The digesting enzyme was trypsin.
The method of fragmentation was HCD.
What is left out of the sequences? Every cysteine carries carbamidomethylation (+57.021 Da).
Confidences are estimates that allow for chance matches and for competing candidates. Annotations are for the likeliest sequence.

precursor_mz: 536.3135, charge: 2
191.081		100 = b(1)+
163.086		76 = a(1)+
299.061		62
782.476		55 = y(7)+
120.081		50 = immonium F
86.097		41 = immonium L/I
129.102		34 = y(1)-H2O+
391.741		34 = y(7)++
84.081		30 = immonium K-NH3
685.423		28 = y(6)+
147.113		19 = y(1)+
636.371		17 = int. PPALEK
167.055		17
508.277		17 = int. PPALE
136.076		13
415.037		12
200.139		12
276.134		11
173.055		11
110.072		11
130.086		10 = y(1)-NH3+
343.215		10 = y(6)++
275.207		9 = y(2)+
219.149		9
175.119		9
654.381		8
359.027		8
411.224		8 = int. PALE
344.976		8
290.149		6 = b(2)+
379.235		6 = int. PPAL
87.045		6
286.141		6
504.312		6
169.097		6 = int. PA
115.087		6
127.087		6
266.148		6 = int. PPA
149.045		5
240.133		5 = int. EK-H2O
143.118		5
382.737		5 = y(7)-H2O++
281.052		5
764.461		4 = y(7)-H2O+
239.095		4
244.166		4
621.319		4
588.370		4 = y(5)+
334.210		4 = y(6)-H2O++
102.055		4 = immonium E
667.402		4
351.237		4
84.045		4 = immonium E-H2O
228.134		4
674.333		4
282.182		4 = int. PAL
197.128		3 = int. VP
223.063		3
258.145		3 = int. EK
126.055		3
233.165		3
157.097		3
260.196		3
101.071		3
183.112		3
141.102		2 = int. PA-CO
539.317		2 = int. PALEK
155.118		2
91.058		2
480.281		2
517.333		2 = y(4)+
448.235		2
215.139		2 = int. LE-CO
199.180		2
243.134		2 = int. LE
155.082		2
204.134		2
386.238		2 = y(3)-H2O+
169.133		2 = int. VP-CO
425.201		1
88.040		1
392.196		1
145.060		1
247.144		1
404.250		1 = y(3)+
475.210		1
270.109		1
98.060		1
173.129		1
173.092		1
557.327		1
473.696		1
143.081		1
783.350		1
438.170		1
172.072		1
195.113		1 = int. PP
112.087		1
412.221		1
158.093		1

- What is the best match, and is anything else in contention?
  [+43.0058]-FVPPALEKK
P(correct): 0.99
Other possibilities: none

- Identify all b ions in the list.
  b1 and b2.

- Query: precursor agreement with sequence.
  Error 0.0 ppm vs. calculated m/z 536.3135.

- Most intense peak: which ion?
  m/z 191.081 is b(1)+: the first residue (F), charge 1+.

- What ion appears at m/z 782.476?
  m/z 782.476: y(7)+, the last 7 residues (PPALEKK), charge 1+.